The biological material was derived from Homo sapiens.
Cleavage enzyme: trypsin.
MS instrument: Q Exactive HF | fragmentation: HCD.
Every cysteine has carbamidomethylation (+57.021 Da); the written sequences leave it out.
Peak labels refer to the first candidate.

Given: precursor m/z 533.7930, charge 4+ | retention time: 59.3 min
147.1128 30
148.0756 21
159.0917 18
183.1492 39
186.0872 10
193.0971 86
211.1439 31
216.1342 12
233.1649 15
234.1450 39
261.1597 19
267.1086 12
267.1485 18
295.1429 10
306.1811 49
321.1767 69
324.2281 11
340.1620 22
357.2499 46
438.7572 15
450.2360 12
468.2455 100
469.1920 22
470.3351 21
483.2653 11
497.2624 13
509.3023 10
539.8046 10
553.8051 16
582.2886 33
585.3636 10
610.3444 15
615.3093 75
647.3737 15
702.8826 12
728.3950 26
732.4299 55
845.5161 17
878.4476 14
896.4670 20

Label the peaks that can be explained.
147.1128  y1+ +K
234.1450  y2+ +S
321.1767  y3+ +S
468.2455  y4+ +F
615.3093  y5+ +F
728.3950  y6+ +L
340.1620  b3+ +TTH
582.2886  b5+ +EL
896.4670  b7+ +KW
497.2624  b8++ +P
553.8051  b9++ +I
610.3444  b10++ +L
702.8826  b12++ +GQ
216.1342  y2-H2O+
450.2360  y4-H2O+
878.4476  b7-H2O+
183.1492  int. PI-CO
186.0872  int. GQ
211.1439  int. PI
233.1649  int. LF-CO
261.1597  int. LF
267.1086  int. HE
267.1485  int. FF-CO
295.1429  int. FF
324.2281  int. PIL
159.0917  immonium W

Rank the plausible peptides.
{"TTHELKWPILGQLFFSSK": "near certain, 99%"}

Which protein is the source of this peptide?
U3 small nucleolar RNA-associated protein 25 homolog (UTP25, Q68CQ4), residues 212 to 229.

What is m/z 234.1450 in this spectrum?
That peak, m/z 234.1450, is y2+: the last 2 residues (SK), charge 1+.

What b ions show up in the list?
b3, b5, b7, b8, b9, b10 and b12.

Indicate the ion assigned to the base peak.
The ion y4+ gives the peak at m/z 468.2455; it corresponds to the last 4 residues (FSSK), charge 1+.